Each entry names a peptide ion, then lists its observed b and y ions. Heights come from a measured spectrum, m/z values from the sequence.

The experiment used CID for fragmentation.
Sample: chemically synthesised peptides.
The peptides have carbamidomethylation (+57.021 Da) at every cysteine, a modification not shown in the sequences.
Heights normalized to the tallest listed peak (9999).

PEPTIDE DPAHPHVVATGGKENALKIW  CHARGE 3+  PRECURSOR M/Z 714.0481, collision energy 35
mass_to_charge 318.181, abundance 1143, ion y2;
mass_to_charge 377.685, abundance 286, ion b7^2;
mass_to_charge 421.183, abundance 1143, ion b4;
mass_to_charge 427.219, abundance 571, ion b8^2;
mass_to_charge 446.276, abundance 571, ion y3;
mass_to_charge 462.738, abundance 286, ion b9^2;
mass_to_charge 513.262, abundance 571, ion b10^2;
mass_to_charge 541.773, abundance 571, ion b11^2;
mass_to_charge 559.360, abundance 571, ion y4;
mass_to_charge 570.283, abundance 571, ion b12^2;
mass_to_charge 608.838, abundance 3427, ion y11^2;
mass_to_charge 630.397, abundance 571, ion y5;
mass_to_charge 634.331, abundance 1143, ion b13^2;
mass_to_charge 644.356, abundance 1714, ion y12^2;
mass_to_charge 655.295, abundance 571, ion b6;
mass_to_charge 693.891, abundance 571, ion y13^2;
mass_to_charge 698.852, abundance 857, ion b14^2;
mass_to_charge 743.425, abundance 286, ion y14^2;
mass_to_charge 744.440, abundance 571, ion y6;
mass_to_charge 754.363, abundance 571, ion b7;
mass_to_charge 755.873, abundance 286, ion b15^2;
mass_to_charge 791.392, abundance 1428, ion b16^2;
mass_to_charge 811.954, abundance 571, ion y15^2;
mass_to_charge 847.934, abundance 3713, ion b17^2;
mass_to_charge 853.432, abundance 571, ion b8;
mass_to_charge 860.481, abundance 9999, ion y16^2;
mass_to_charge 873.483, abundance 571, ion y7;
mass_to_charge 911.982, abundance 4285, ion b18^2;
mass_to_charge 924.469, abundance 571, ion b9;
mass_to_charge 929.010, abundance 1714, ion y17^2;
mass_to_charge 964.529, abundance 571, ion y18^2;
mass_to_charge 968.524, abundance 1143, ion b19^2;
mass_to_charge 1082.538, abundance 3999, ion b11

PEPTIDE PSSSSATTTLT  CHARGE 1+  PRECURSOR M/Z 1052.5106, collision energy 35
mass_to_charge 359.156, abundance 577, ion b4;
mass_to_charge 446.188, abundance 769, ion b5;
mass_to_charge 517.225, abundance 2307, ion b6;
mass_to_charge 536.293, abundance 192, ion y5;
mass_to_charge 607.330, abundance 192, ion y6;
mass_to_charge 618.273, abundance 3845, ion b7;
mass_to_charge 694.362, abundance 384, ion y7;
mass_to_charge 719.321, abundance 3269, ion b8;
mass_to_charge 781.394, abundance 384, ion y8;
mass_to_charge 820.368, abundance 384, ion b9;
mass_to_charge 868.426, abundance 577, ion y9;
mass_to_charge 933.452, abundance 9999, ion b10;
mass_to_charge 955.458, abundance 192, ion y10

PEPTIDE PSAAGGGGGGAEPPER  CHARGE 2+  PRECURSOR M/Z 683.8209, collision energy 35
mass_to_charge 256.129, abundance 500, ion b3;
mass_to_charge 327.166, abundance 400, ion b4;
mass_to_charge 384.188, abundance 200, ion b5;
mass_to_charge 401.214, abundance 400, ion y3;
mass_to_charge 435.209, abundance 100, ion y9^2;
mass_to_charge 441.209, abundance 300, ion b6;
mass_to_charge 498.231, abundance 9999, ion b7;
mass_to_charge 520.741, abundance 100, ion y12^2;
mass_to_charge 555.252, abundance 400, ion b8;
mass_to_charge 556.260, abundance 300, ion y13^2;
mass_to_charge 591.779, abundance 500, ion y14^2;
mass_to_charge 612.274, abundance 300, ion b9;
mass_to_charge 627.310, abundance 1000, ion y5;
mass_to_charge 635.295, abundance 400, ion y15^2;
mass_to_charge 669.295, abundance 1400, ion b10;
mass_to_charge 698.347, abundance 400, ion y6;
mass_to_charge 740.332, abundance 500, ion b11;
mass_to_charge 755.368, abundance 700, ion y7;
mass_to_charge 812.390, abundance 1000, ion y8;
mass_to_charge 869.375, abundance 6601, ion b12;
mass_to_charge 926.433, abundance 1200, ion y10;
mass_to_charge 966.428, abundance 200, ion b13;
mass_to_charge 983.454, abundance 1400, ion y11;
mass_to_charge 1040.476, abundance 3000, ion y12;
mass_to_charge 1111.513, abundance 1000, ion y13;
mass_to_charge 1182.550, abundance 400, ion y14;
mass_to_charge 1192.523, abundance 500, ion b15;
mass_to_charge 1269.582, abundance 400, ion y15

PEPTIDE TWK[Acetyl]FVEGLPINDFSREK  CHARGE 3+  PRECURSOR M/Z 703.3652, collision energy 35
mass_to_charge 260.148, abundance 1000, ion y4^2;
mass_to_charge 288.134, abundance 1700, ion b2;
mass_to_charge 333.682, abundance 100, ion y5^2;
mass_to_charge 391.196, abundance 100, ion y6^2;
mass_to_charge 417.213, abundance 100, ion b6^2;
mass_to_charge 432.257, abundance 100, ion y3;
mass_to_charge 448.217, abundance 100, ion y7^2;
mass_to_charge 458.240, abundance 1600, ion b3;
mass_to_charge 519.289, abundance 100, ion y4;
mass_to_charge 553.285, abundance 1200, ion y9^2;
mass_to_charge 605.308, abundance 600, ion b4;
mass_to_charge 609.828, abundance 300, ion y10^2;
mass_to_charge 638.338, abundance 2099, ion y11^2;
mass_to_charge 664.356, abundance 300, ion b11^2;
mass_to_charge 666.357, abundance 500, ion y5;
mass_to_charge 752.394, abundance 2099, ion y13^2;
mass_to_charge 781.384, abundance 200, ion y6;
mass_to_charge 825.928, abundance 6699, ion y14^2;
mass_to_charge 833.419, abundance 200, ion b6;
mass_to_charge 890.441, abundance 200, ion b7;
mass_to_charge 895.427, abundance 200, ion y7;
mass_to_charge 910.981, abundance 9999, ion y15^2;
mass_to_charge 916.970, abundance 100, ion b15^2;
mass_to_charge 981.491, abundance 100, ion b16^2;
mass_to_charge 1003.525, abundance 300, ion b8;
mass_to_charge 1008.511, abundance 100, ion y8;
mass_to_charge 1105.564, abundance 600, ion y9

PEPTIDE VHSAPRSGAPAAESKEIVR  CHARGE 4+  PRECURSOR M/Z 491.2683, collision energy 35
mass_to_charge 237.135, abundance 1000, ion b2;
mass_to_charge 366.224, abundance 1400, ion y6^2;
mass_to_charge 367.208, abundance 600, ion y10^3;
mass_to_charge 387.271, abundance 200, ion y3;
mass_to_charge 466.264, abundance 3501, ion y8^2;
mass_to_charge 482.920, abundance 1200, ion b15^3;
mass_to_charge 516.314, abundance 1100, ion y4;
mass_to_charge 523.290, abundance 200, ion y15^3;
mass_to_charge 546.969, abundance 800, ion y16^3;
mass_to_charge 550.309, abundance 100, ion y10^2;
mass_to_charge 551.791, abundance 300, ion b12^2;
mass_to_charge 575.980, abundance 9999, ion y17^3;
mass_to_charge 616.313, abundance 600, ion b13^2;
mass_to_charge 621.666, abundance 600, ion y18^3;
mass_to_charge 644.409, abundance 100, ion y5;
mass_to_charge 659.829, abundance 200, ion b14^2;
mass_to_charge 731.441, abundance 200, ion y6

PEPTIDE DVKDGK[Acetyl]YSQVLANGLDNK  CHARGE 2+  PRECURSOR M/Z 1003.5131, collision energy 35
mass_to_charge 343.198, abundance 500, ion b3;
mass_to_charge 376.183, abundance 500, ion y3;
mass_to_charge 458.225, abundance 1100, ion b4;
mass_to_charge 472.264, abundance 100, ion y9^2;
mass_to_charge 489.267, abundance 200, ion y4;
mass_to_charge 515.246, abundance 300, ion b5;
mass_to_charge 532.256, abundance 200, ion b9^2;
mass_to_charge 546.288, abundance 1200, ion y5;
mass_to_charge 579.809, abundance 200, ion y11^2;
mass_to_charge 638.333, abundance 200, ion b11^2;
mass_to_charge 660.331, abundance 2600, ion y6;
mass_to_charge 661.341, abundance 600, ion y12^2;
mass_to_charge 673.851, abundance 100, ion b12^2;
mass_to_charge 685.352, abundance 1100, ion b6;
mass_to_charge 730.873, abundance 300, ion b13^2;
mass_to_charge 731.368, abundance 3300, ion y7;
mass_to_charge 759.383, abundance 100, ion b14^2;
mass_to_charge 774.904, abundance 200, ion y14^2;
mass_to_charge 815.925, abundance 200, ion b15^2;
mass_to_charge 832.418, abundance 300, ion y15^2;
mass_to_charge 844.452, abundance 3501, ion y8;
mass_to_charge 848.415, abundance 1400, ion b7;
mass_to_charge 873.439, abundance 300, ion b16^2;
mass_to_charge 896.465, abundance 4599, ion y16^2;
mass_to_charge 930.460, abundance 600, ion b17^2;
mass_to_charge 935.447, abundance 700, ion b8;
mass_to_charge 943.521, abundance 1500, ion y9;
mass_to_charge 946.000, abundance 9999, ion y17^2;
mass_to_charge 1063.505, abundance 900, ion b9;
mass_to_charge 1071.579, abundance 500, ion y10;
mass_to_charge 1158.611, abundance 3401, ion y11;
mass_to_charge 1162.574, abundance 1899, ion b10;
mass_to_charge 1275.658, abundance 2300, ion b11;
mass_to_charge 1321.675, abundance 3200, ion y12;
mass_to_charge 1346.695, abundance 1800, ion b12;
mass_to_charge 1460.738, abundance 1200, ion b13;
mass_to_charge 1491.780, abundance 200, ion y13;
mass_to_charge 1517.759, abundance 200, ion b14;
mass_to_charge 1548.802, abundance 2099, ion y14;
mass_to_charge 1630.844, abundance 800, ion b15;
mass_to_charge 1663.829, abundance 1400, ion y15;
mass_to_charge 1745.870, abundance 2700, ion b16;
mass_to_charge 1859.913, abundance 300, ion b17

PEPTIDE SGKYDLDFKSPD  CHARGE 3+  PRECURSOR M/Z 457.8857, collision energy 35
mass_to_charge 231.098, abundance 300, ion y2;
mass_to_charge 276.127, abundance 200, ion b5^2;
mass_to_charge 297.150, abundance 1400, ion y5^2;
mass_to_charge 318.130, abundance 2199, ion y3;
mass_to_charge 332.669, abundance 1200, ion b6^2;
mass_to_charge 354.664, abundance 1200, ion y6^2;
mass_to_charge 390.182, abundance 3798, ion b7^2;
mass_to_charge 411.206, abundance 300, ion y7^2;
mass_to_charge 436.219, abundance 3401, ion b4;
mass_to_charge 446.225, abundance 2099, ion y4;
mass_to_charge 527.764, abundance 100, ion b9^2;
mass_to_charge 551.246, abundance 800, ion b5;
mass_to_charge 571.280, abundance 500, ion b10^2;
mass_to_charge 593.293, abundance 9999, ion y5;
mass_to_charge 614.298, abundance 300, ion y10^2;
mass_to_charge 619.806, abundance 200, ion b11^2;
mass_to_charge 642.809, abundance 300, ion y11^2;
mass_to_charge 664.330, abundance 1100, ion b6;
mass_to_charge 708.320, abundance 1700, ion y6;
mass_to_charge 779.357, abundance 700, ion b7

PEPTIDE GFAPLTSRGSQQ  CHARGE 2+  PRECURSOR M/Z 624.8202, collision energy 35
mass_to_charge 205.097, abundance 200, ion b2;
mass_to_charge 276.134, abundance 400, ion b3;
mass_to_charge 419.188, abundance 200, ion y4;
mass_to_charge 486.271, abundance 400, ion b5;
mass_to_charge 487.257, abundance 9999, ion y9^2;
mass_to_charge 522.775, abundance 2800, ion y10^2;
mass_to_charge 551.786, abundance 300, ion b11^2;
mass_to_charge 575.290, abundance 300, ion y5;
mass_to_charge 587.319, abundance 500, ion b6;
mass_to_charge 596.309, abundance 200, ion y11^2;
mass_to_charge 662.322, abundance 800, ion y6;
mass_to_charge 674.351, abundance 100, ion b7;
mass_to_charge 763.369, abundance 800, ion y7;
mass_to_charge 830.452, abundance 500, ion b8;
mass_to_charge 876.453, abundance 200, ion y8;
mass_to_charge 973.506, abundance 1700, ion y9;
mass_to_charge 974.505, abundance 1100, ion b10;
mass_to_charge 1044.543, abundance 100, ion y10;
mass_to_charge 1102.564, abundance 1000, ion b11

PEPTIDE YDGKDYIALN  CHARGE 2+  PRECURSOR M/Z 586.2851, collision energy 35
mass_to_charge 246.145, abundance 1789, ion y2;
mass_to_charge 279.098, abundance 947, ion b2;
mass_to_charge 317.182, abundance 1578, ion y3;
mass_to_charge 428.198, abundance 211, ion b7^2;
mass_to_charge 430.266, abundance 842, ion y4;
mass_to_charge 447.240, abundance 316, ion y8^2;
mass_to_charge 463.716, abundance 1473, ion b8^2;
mass_to_charge 464.214, abundance 947, ion b4;
mass_to_charge 504.753, abundance 421, ion y9^2;
mass_to_charge 520.258, abundance 4211, ion b9^2;
mass_to_charge 579.241, abundance 211, ion b5;
mass_to_charge 593.329, abundance 316, ion y5;
mass_to_charge 708.356, abundance 211, ion y6;
mass_to_charge 742.304, abundance 1158, ion b6;
mass_to_charge 836.451, abundance 211, ion y7;
mass_to_charge 855.388, abundance 6103, ion b7;
mass_to_charge 893.473, abundance 2210, ion y8;
mass_to_charge 926.425, abundance 6738, ion b8;
mass_to_charge 1008.500, abundance 316, ion y9;
mass_to_charge 1039.510, abundance 9999, ion b9

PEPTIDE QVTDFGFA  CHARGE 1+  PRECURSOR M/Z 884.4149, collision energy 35
mass_to_charge 294.145, abundance 400, ion y3;
mass_to_charge 441.213, abundance 500, ion y4;
mass_to_charge 444.209, abundance 1500, ion b4;
mass_to_charge 556.240, abundance 800, ion y5;
mass_to_charge 591.277, abundance 3401, ion b5;
mass_to_charge 648.299, abundance 1400, ion b6;
mass_to_charge 657.288, abundance 2199, ion y6;
mass_to_charge 756.356, abundance 1300, ion y7;
mass_to_charge 795.367, abundance 9999, ion b7